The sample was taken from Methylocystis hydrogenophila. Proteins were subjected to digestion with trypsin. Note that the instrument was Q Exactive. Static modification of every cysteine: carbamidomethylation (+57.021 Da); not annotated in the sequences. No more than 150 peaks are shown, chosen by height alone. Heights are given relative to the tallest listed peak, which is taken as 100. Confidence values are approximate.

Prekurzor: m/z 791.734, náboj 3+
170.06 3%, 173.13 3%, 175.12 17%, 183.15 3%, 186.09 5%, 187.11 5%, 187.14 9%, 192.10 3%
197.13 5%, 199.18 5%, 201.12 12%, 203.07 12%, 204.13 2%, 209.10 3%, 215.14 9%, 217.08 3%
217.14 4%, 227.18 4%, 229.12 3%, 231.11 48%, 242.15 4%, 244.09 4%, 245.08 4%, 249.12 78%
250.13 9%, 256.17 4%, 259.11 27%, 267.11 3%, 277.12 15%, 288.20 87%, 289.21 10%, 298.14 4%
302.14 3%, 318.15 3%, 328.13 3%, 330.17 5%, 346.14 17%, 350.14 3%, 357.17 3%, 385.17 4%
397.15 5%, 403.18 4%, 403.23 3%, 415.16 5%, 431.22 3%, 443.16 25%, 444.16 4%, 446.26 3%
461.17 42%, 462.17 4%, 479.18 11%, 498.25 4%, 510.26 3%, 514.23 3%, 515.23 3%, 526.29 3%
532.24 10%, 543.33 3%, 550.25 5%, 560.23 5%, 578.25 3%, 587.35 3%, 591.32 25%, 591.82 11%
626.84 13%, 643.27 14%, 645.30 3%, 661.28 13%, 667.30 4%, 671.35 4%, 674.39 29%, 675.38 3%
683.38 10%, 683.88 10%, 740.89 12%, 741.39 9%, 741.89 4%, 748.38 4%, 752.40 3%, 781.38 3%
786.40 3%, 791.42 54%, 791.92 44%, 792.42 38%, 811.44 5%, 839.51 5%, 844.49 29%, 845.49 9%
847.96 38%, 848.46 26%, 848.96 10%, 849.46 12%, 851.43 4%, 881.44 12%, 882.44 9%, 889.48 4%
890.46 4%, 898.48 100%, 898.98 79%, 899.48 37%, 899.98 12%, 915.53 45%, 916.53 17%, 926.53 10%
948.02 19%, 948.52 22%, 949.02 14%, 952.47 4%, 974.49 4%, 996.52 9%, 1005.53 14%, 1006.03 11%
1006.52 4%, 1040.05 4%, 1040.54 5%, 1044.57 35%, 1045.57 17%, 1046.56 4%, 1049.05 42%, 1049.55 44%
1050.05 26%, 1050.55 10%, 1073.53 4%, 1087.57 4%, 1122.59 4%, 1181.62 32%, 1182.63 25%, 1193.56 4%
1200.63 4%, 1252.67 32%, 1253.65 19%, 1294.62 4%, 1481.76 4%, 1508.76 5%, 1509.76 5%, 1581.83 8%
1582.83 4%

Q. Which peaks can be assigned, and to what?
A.
175.12 y1 +R
288.20 y2 +L
403.23 y3 +D
587.35 y5 +LA
674.39 y6 +S
844.49 y8 +GI
915.53 y9 +A
1044.57 y10 +E
1181.62 y11 +H
591.32 y11++
1252.67 y12 +A
626.84 y12++
683.38 y13++ +I
740.89 y14++ +D
1581.83 y15 +T
847.96 y16++ +L
898.48 y17++ +T
948.02 y18++ +V
1005.53 y19++ +D
1049.05 y20++ +S
1122.59 y21++ +F
277.12 b2 +EF
479.18 b4 +SD
578.25 b5 +V
889.48 y17-H2O++
996.52 y19-H2O++
1040.05 y20-H2O++
1040.54 y20-NH3++
259.11 b2-H2O
346.14 b3-H2O
461.17 b4-H2O
560.23 b5-H2O
661.28 b6-H2O
249.12 a2
550.25 a5
173.13 internal VT-CO
187.14 internal TL-CO
197.13 internal TL-H2O
201.12 internal VT
203.07 internal SD
209.10 internal AH
215.14 internal TL
217.08 internal TD
229.12 internal DI
242.15 internal AGI
267.11 internal HE
302.14 internal SDV
330.17 internal LTD
350.14 internal FSD
403.18 internal SDVT
431.22 internal TLTD
250.13 a2 M+1
289.21 y2 M+1
462.17 b4-H2O M+1
591.82 y11++ M+1
683.88 y13++ M+1
741.39 y14++ M+1
741.89 y14++ M+2
845.49 y8 M+1
848.46 y16++ M+1
848.96 y16++ M+2
849.46 y16++ M+3
898.98 y17++ M+1
899.48 y17++ M+2
899.98 y17++ M+3
916.53 y9 M+1
948.52 y18++ M+1
949.02 y18++ M+2
1006.03 y19++ M+1
1006.52 y19++ M+2
1045.57 y10 M+1
1049.55 y20++ M+1
1050.05 y20++ M+2
1050.55 y20++ M+3
1182.63 y11 M+1
1582.83 y15 M+1

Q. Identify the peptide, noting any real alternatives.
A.
#1 EFSDVTLTDIAHEAGISLADLR	99%

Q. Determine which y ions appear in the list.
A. y1, y2, y3, y5, y6, y8, y9, y10, y11, y12, y13, y14, y15, y16, y17, y18, y19, y20 and y21.

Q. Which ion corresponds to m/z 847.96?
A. m/z 847.96 is due to y16++, that is, the last 16 residues (LTDIAHEAGISLADLR), charge 2+.

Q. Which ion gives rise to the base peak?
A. The peak at m/z 898.48 comes from y17++, that is, the last 17 residues (TLTDIAHEAGISLADLR), charge 2+.

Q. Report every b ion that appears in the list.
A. b2, b4 and b5.